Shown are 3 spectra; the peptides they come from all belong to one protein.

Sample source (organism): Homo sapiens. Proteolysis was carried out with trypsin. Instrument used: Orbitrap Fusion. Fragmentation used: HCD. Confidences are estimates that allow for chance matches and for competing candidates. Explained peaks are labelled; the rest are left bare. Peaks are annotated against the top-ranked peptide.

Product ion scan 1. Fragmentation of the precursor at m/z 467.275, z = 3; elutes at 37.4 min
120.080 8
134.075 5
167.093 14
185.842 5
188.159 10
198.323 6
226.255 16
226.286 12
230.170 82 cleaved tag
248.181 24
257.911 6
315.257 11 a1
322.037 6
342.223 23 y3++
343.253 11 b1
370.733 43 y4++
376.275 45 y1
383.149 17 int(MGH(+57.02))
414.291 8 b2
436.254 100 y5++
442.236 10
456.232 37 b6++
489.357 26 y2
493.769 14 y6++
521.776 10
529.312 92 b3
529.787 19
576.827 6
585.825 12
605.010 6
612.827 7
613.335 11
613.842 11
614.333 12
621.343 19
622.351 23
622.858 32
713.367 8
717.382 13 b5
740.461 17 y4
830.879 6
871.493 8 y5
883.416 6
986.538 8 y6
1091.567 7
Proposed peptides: {"(+229.16)-IADMGH(+57.02)LK(+229.16)": "fairly high"}

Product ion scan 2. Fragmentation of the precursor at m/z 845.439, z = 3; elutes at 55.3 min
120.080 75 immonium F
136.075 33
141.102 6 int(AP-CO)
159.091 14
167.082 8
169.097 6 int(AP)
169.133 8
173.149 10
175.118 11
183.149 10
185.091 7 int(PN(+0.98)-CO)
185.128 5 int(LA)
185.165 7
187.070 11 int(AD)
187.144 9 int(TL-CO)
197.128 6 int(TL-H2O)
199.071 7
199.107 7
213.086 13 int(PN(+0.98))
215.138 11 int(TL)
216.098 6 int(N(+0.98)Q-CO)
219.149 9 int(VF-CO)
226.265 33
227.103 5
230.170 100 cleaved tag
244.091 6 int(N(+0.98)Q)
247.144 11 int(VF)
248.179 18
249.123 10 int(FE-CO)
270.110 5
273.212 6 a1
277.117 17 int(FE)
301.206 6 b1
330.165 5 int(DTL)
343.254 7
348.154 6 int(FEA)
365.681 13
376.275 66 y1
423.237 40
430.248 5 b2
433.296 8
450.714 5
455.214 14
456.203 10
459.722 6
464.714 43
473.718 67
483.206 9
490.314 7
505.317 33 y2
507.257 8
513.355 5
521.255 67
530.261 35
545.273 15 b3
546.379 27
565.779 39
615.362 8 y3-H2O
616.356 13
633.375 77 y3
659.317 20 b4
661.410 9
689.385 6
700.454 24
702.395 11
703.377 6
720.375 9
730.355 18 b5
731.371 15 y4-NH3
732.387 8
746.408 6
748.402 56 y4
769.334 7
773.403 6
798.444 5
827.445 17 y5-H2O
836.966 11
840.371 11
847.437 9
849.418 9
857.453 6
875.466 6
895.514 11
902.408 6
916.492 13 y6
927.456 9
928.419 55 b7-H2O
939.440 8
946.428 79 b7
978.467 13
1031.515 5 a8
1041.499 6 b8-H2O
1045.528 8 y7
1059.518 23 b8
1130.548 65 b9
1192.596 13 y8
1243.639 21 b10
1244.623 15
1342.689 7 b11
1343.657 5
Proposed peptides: {"(+229.16)-AEDNADTLALVFEAPN(+0.98)QEK(+229.16)": "high"}

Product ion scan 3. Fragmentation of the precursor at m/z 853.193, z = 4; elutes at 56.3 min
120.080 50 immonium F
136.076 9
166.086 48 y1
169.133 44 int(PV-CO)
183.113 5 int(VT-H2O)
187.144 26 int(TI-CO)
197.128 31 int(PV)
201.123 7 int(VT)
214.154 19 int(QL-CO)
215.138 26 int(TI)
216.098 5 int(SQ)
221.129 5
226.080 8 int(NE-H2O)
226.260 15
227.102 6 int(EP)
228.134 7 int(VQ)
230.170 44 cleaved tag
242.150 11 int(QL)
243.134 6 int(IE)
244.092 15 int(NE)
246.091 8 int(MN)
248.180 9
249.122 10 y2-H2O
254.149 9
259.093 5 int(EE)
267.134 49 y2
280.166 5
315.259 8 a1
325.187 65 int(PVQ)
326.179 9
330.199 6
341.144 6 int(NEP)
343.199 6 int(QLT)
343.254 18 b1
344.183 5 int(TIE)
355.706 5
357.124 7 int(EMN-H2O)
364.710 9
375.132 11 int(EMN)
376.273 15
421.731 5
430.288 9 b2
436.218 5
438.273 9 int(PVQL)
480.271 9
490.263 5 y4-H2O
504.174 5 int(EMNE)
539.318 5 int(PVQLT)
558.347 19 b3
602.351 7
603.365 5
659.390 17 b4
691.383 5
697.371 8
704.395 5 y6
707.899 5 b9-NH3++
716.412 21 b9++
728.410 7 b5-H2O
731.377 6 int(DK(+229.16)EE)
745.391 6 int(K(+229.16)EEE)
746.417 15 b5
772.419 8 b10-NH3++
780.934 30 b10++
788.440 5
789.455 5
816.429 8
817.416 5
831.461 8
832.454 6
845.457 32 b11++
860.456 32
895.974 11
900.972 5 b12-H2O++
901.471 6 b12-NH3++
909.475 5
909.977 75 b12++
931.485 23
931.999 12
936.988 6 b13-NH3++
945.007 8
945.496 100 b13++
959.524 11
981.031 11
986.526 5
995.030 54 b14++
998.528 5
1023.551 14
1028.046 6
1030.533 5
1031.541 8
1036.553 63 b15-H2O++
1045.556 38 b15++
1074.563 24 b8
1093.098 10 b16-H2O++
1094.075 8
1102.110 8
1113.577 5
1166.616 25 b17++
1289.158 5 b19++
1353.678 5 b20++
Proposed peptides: {"(+229.16)-LSQTSNVDK(+229.16)EEEAVTIEMNEPVQLTF": "high"}

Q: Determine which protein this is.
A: Proliferating cell nuclear antigen (PCNA, P12004).

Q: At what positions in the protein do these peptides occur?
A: AEDNADTLALVFEAPNQEK (92-110), LSQTSNVDKEEEAVTIEMNEPVQLTF (182-207), IADMGHLK (241-248).

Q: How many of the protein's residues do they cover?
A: Sequence coverage: 53/261 residues, 20%.